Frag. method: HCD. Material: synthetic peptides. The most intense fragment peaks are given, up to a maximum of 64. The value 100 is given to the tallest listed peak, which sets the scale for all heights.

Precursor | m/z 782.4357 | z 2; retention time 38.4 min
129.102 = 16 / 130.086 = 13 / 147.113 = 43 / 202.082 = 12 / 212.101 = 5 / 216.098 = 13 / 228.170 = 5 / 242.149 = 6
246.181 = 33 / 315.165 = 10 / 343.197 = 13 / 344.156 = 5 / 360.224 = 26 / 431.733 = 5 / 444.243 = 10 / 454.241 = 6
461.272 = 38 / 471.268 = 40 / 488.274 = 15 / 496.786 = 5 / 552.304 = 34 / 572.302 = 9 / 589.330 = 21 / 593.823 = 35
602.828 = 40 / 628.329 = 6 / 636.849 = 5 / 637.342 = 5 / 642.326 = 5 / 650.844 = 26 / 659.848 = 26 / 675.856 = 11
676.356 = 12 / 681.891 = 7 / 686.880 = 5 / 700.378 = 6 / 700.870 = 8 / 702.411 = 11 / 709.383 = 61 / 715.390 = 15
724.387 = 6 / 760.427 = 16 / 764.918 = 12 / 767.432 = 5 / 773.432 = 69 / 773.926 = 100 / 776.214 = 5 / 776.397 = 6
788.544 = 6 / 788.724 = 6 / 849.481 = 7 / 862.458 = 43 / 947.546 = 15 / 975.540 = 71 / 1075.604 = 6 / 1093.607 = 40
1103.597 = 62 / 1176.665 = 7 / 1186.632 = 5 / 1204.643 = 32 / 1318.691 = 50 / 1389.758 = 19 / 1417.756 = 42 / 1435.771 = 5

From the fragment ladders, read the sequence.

The 2+ precursor ion, m/z 782.4357, has neutral mass 1562.857 Da.

Take water plus a proton (19.018) as the start and read the y series from the C-terminus:
y1 147.113: +128.095 = K
y2 246.181: +99.068 = V
y3 360.224: +114.043 = N
y4 461.272: +101.048 = T
y5 589.330: +128.058 = Q
y6 702.411: +113.081 = L/I
y7 849.481: +147.070 = F
y9 1093.607: +244.126 = perhaps F + P, or L/I + M (order unknown)
From the final y ion to the full peptide (MH+): 470.26 = a gap, left open

b ions in order from the N-terminus, measured from a proton (1.007):
b2 202.082: +201.075 = perhaps N + S (order unknown)
b3 315.165: +113.083 = L/I
b4 471.268: +156.103 = R
b6 715.390: +244.122 = perhaps F + P, or L/I + M (order unknown)
b7 862.458: +147.068 = F
b8 975.540: +113.082 = L/I
b9 1103.597: +128.057 = Q
b10 1204.643: +101.046 = T
b11 1318.691: +114.048 = N
b12 1417.756: +99.065 = V
Step from the last b ion to MH+ less water: 128.10 = K

From these steps alone: [gap 201.075]LR[gap 244.122]FLQTNVK. Each L may be isoleucine.

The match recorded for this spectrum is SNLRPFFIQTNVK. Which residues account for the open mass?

201.075 = SN (calculated 201.075)
244.122 = PF (calculated 244.121)
Calculated mass 1562.857 Da; observed 1562.857 Da.

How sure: 0.99
Peak annotations:
129.102 y1-H2O
130.086 y1-NH3
147.113 y1
202.082 b2
216.098 internal TN
228.170 y2-H2O
242.149 internal IQ
246.181 y2
315.165 b3
343.197 y3-NH3
344.156 internal QTN
360.224 y3
431.733 b7++
444.243 y4-NH3
454.241 b4-NH3
461.272 y4
471.268 b4
488.274 b8++
552.304 b9++
572.302 y5-NH3
589.330 y5
593.823 b10-H2O++
602.828 b10++
650.844 b11-H2O++
659.848 b11++
681.891 y11++
700.378 b12-H2O++
700.870 b12-NH3++
702.411 y6
709.383 b12++
715.390 b6
773.432 p-H2O++
773.926 p-NH3++
849.481 y7
862.458 b7
947.546 a8
975.540 b8
1075.604 a9
1093.607 y9
1103.597 b9
1186.632 b10-H2O
1204.643 b10
1318.691 b11
1389.758 a12
1417.756 b12